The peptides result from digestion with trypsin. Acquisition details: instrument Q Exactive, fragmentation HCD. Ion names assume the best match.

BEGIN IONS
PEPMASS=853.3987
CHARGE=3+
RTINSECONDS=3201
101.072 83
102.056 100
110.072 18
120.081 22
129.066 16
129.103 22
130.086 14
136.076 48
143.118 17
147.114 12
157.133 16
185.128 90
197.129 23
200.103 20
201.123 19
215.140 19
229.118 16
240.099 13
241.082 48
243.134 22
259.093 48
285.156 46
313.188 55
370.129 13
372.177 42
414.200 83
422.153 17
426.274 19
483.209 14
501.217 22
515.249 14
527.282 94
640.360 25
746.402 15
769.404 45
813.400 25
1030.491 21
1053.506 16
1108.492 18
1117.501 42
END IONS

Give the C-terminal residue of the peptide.
Arginine [R].

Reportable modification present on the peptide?
Yes. Present: oxidation on M15 and a heavy SILAC label on R21.

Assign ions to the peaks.
* 414.200 = y3 +NDR[+10.0083]
* 527.282 = y4 +L
* 640.360 = y5 +L
* 769.404 = y6 +E
* 1030.491 = y8 +NM[+15.9949]
* 1117.501 = y9 +S
* 185.128 = b2 +IA
* 313.188 = b3 +Q
* 426.274 = b4 +L
* 813.400 = b7 +EEE
* 157.133 = a2
* 372.177 = LEE internal
* 501.217 = LEEE internal
* 101.072 = imm. Q
* 102.056 = imm. E

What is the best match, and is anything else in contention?
IAQLEEELEEEQSNM[+15.9949]ELLNDR[+10.0083]
Conf.: 0.99